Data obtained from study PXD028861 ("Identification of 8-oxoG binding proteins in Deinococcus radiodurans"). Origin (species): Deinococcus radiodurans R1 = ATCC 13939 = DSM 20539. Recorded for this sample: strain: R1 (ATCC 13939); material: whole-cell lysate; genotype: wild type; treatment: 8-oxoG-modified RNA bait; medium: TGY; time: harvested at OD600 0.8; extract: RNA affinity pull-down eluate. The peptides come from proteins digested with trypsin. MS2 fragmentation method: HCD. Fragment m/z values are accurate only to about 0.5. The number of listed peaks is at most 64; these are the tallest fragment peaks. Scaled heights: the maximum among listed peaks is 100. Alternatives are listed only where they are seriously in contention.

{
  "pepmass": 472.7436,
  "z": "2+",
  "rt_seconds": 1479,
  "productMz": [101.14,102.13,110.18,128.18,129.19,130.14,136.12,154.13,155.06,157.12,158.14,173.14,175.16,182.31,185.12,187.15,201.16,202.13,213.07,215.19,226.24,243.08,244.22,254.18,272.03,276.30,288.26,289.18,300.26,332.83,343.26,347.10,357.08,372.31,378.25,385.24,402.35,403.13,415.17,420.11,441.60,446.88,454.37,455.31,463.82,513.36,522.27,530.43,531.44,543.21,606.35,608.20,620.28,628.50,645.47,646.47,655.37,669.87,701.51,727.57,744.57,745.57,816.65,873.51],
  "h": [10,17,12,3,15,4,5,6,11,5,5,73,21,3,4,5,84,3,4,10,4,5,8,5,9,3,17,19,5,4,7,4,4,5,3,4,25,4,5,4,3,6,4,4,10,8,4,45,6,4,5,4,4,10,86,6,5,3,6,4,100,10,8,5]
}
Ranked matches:
1) AEVDQINR 0.99
Formula: C38H65N13O15
Calculated mass: 943.4723 Da
Explained intensity: 64%
Cleavages seen: 7 of 7
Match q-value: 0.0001
Source protein: Phospho-2-dehydro-3-deoxyheptonate aldolase/chorismate mutase (DR_1001, Q9RVM6)
Position in protein: 22-29
Measured neutral mass: 943.473 Da
Marked peaks: 173.14 is a2 | 175.16 is y1 | 201.16 is b2 | 289.18 is y2 | 300.26 is b3 | 402.35 is y3 | 415.17 is b4 | 463.82 is precursor-H2O^2 | 513.36 is y4-NH3 | 530.43 is y4 | 531.44 is y4 isotope | 645.47 is y5 | 646.47 is y5 isotope | 744.57 is y6 | 745.57 is y6 isotope | 873.51 is y7